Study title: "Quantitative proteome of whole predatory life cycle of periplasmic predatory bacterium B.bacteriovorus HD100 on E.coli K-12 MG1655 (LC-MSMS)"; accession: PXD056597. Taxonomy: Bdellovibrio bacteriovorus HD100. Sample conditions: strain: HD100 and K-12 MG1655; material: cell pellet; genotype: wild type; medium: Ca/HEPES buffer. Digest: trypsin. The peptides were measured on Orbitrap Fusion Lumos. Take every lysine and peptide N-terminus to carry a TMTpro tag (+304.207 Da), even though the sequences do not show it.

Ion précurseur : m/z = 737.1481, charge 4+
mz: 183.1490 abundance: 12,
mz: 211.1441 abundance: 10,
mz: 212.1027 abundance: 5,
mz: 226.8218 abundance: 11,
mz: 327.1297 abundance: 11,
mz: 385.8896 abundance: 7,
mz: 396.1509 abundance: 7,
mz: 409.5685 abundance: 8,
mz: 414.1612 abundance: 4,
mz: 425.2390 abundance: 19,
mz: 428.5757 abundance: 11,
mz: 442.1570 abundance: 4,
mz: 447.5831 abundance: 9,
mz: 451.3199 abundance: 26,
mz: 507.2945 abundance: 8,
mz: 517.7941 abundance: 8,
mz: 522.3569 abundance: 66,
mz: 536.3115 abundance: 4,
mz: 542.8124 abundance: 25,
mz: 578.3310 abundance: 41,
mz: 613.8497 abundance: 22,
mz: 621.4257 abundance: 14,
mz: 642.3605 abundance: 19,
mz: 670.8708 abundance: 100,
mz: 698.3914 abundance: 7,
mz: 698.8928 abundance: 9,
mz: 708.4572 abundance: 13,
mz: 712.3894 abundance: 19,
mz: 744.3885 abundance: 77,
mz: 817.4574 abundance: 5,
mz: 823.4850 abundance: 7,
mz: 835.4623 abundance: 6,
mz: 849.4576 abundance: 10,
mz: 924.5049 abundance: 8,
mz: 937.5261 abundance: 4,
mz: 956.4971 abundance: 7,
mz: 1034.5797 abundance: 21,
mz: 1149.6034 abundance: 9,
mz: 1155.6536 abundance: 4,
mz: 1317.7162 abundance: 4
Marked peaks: y1 (451.32) | y2 (522.36) | y3 (621.43) | y4 (708.46) | y5 (823.49) | y6 (937.53) | y7 (1034.58) | y7 2+ (517.79) | y8 (1149.60) | b9 2+ (507.29) | b10 2+ (542.81) | b11 (1155.65) | b11 2+ (578.33) | b12 2+ (613.85) | b13 2+ (642.36) | b14 2+ (670.87) | b15 2+ (744.39) | b17 2+ (849.46) | b19 2+ (956.50) | int(PL-CO) (183.15) | int(PL) (211.14) | int(PN) (212.10) | int(DPN) (327.13) | int(PNDS) (414.16) | int(PLVD) (425.24) | int(DPND) (442.16)
ID: RGAAPAAGGAAAGGM[Oxidation]PLVDPNDSVAK, confident, 99%
Chemical formula: C113[13C]14H211N33[15N]4O40S; Calculated monoisotopic mass: 2944.5686 Da; Mass error: -1.8 ppm; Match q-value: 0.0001; Precursor neutral mass: 2944.563 Da; Residues the ladder does not order: R1-G9, P16-L17